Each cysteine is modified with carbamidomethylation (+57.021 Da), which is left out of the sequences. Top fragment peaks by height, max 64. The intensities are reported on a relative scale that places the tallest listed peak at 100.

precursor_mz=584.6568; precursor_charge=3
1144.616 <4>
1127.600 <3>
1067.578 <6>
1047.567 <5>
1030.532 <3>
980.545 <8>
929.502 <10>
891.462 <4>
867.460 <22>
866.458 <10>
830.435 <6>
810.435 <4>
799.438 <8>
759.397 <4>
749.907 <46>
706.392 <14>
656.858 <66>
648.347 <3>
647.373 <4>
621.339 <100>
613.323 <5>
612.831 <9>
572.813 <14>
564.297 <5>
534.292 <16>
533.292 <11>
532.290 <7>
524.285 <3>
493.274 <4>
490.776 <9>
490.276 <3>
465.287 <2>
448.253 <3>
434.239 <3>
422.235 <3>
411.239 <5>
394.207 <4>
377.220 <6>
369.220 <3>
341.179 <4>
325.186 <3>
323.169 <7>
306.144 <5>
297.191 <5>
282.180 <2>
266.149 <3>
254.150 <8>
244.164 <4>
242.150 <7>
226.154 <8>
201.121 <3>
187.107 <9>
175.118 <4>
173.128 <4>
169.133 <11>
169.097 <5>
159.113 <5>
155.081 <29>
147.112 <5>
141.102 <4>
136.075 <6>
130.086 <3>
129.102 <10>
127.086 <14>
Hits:
1. GPVSVAPPPEAPRQPPR: very strong, 99%
Mods: none | Theoretical neutral mass: 1750.9479 Da | Mass error: +0.4 ppm | Matched intensity: 65% | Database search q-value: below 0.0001 | Neutral mass: 1750.949 Da | Order not shown by the fragments: G1-P2, P9-E10, A11-Q14
Assignments:
1144.616 <4> y10
1127.600 <3> y10-NH3
1067.578 <6> ?
1047.567 <5> y9
1030.532 <3> y9-NH3
980.545 <8> ?
929.502 <10> ?
891.462 <4> ?
867.460 <22> ?
866.458 <10> ?
830.435 <6> ?
810.435 <4> ?
799.438 <8> y15^2
759.397 <4> ?
749.907 <46> y14^2
706.392 <14> y13^2
656.858 <66> y12^2
648.347 <3> y12-NH3^2
647.373 <4> ?
621.339 <100> y11^2
613.323 <5> ?
612.831 <9> y11-NH3^2
572.813 <14> y10^2
564.297 <5> y10-NH3^2
534.292 <16> ?
533.292 <11> ?
532.290 <7> ?
524.285 <3> y9^2
493.274 <4> b6-H2O
490.776 <9> ?
490.276 <3> ?
465.287 <2> ?
448.253 <3> ?
434.239 <3> ?
422.235 <3> b5-H2O
411.239 <5> y7^2
394.207 <4> ?
377.220 <6> ?
369.220 <3> y3
341.179 <4> b4
325.186 <3> ?
323.169 <7> b4-H2O
306.144 <5> ?
297.191 <5> ?
282.180 <2> ?
266.149 <3> internal-APP
254.150 <8> b3
244.164 <4> ?
242.150 <7> ?
226.154 <8> a3
201.121 <3> ?
187.107 <9> internal-VS
175.118 <4> y1
173.128 <4> ?
169.133 <11> ?
169.097 <5> internal-AP
159.113 <5> internal-VS-CO
155.081 <29> b2
147.112 <5> ?
141.102 <4> internal-AP-CO
136.075 <6> ?
130.086 <3> ?
129.102 <10> ?
127.086 <14> a2

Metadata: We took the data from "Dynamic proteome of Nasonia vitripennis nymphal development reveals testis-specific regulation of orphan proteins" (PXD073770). The sample was taken from Nasonia vitripennis. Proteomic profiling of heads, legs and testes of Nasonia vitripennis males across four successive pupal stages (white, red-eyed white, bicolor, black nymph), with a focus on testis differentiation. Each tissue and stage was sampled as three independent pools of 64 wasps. The digestion used trypsin. Spectra were acquired on Q Exactive HF.